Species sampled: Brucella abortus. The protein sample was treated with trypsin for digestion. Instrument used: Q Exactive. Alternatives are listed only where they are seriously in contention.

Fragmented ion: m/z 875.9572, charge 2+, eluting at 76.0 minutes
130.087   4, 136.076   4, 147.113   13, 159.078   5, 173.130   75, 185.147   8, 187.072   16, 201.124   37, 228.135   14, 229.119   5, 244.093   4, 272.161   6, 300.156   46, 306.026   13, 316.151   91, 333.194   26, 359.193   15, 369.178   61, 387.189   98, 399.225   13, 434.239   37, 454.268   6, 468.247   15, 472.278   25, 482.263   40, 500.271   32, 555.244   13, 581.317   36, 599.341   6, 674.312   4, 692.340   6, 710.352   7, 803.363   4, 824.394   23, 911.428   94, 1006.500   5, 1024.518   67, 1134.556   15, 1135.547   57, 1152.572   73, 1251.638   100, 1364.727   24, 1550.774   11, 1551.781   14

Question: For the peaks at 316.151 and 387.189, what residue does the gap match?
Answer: The gap is 71.038, which matches alanine (A), residue mass 71.037.

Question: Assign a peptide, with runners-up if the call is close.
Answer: SIDALVQLSNEFTWK
Chance of being right: 99%

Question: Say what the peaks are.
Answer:
y10	1251.638
b4	387.189
y7	911.428
b3	316.151
a2	173.130
y9	1152.572
y8	1024.518
b4-H2O	369.178
y9-NH3	1135.547
internal-IDA	300.156
b5-H2O	482.263
b2	201.124
y3	434.239
b5	500.271
y2	333.194
a5	472.278
y11	1364.727
y6	824.394
internal-DA	187.072
a4	359.193
y9-H2O	1134.556
y13 iso1	1551.781
internal-VQ	228.135
internal-DALV	399.225
y1	147.113
y13	1550.774
y5	710.352
b6	599.341
y5-H2O	692.340
internal-DA-CO	159.078
internal-ID	229.119
y8-H2O	1006.500
y1-NH3	130.087
internal-NE	244.093

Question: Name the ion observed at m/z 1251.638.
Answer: m/z 1251.638 is identified as y10, representing the last 10 residues (VQLSNEFTWK), charge 1+.